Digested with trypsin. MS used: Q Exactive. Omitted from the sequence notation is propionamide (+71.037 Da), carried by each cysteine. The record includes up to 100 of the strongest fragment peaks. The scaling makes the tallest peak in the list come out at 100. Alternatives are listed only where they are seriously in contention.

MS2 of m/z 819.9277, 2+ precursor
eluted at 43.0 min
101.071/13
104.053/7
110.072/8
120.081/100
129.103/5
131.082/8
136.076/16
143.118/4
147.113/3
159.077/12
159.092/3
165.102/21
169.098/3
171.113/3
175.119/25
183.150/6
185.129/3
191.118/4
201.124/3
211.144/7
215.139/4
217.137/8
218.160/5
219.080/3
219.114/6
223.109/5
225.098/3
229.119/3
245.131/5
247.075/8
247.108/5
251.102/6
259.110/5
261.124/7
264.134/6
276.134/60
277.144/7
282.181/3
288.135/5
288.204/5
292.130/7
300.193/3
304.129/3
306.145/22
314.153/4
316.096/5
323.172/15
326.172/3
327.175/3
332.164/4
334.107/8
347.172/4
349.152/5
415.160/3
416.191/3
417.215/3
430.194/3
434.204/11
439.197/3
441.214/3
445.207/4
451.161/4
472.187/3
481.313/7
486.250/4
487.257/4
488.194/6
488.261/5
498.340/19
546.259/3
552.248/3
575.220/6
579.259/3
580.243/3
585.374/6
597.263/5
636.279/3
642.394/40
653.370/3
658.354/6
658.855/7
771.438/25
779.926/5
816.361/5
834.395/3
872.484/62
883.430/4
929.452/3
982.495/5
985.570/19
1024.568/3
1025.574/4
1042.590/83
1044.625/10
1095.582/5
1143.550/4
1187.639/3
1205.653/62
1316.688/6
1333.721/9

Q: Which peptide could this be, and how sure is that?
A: SAFQYGLTEGSPLLR, probability 0.99

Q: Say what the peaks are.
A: 175.119 is y1 +R, 288.204 is y2 +L, 498.340 is y4 +PL, 585.374 is y5 +S, 642.394 is y6 +G, 771.438 is y7 +E, 872.484 is y8 +T, 985.570 is y9 +L, 1042.590 is y10 +G, 1205.653 is y11 +Y, 1333.721 is y12 +Q, 159.077 is b2 +SA, 306.145 is b3 +F, 434.204 is b4 +Q, 597.263 is b5 +Y, 481.313 is y4-NH3, 1187.639 is y11-H2O, 1316.688 is y12-NH3, 658.354 is y12-H2O^2, 288.135 is b3-H2O, 416.191 is b4-H2O, 579.259 is b5-H2O, 580.243 is b5-NH3, 636.279 is b6-H2O, 131.082 is a2, 143.118 is int(GL-CO), 171.113 is int(GL), 183.150 is int(PL-CO), 191.118 is int(AF-CO), 211.144 is int(PL), 215.139 is int(LT), 219.114 is int(AF), 264.134 is int(QY-CO), 276.134 is int(FQ), 292.130 is int(QY), 347.172 is int(AFQ), 349.152 is int(QYG), 439.197 is int(FQY), 101.071 is immonium Q, 120.081 is immonium F, 136.076 is immonium Y, 658.855 is y12-H2O^2 M+1
Probable co-eluting peptide: MISVLLVDDHELVR, 2+, precursor 819.95. Ions: 245.131 is b2, 332.164 is b3, 653.370 is y5, 883.430 is y7, 982.495 is y8, 1095.582 is y9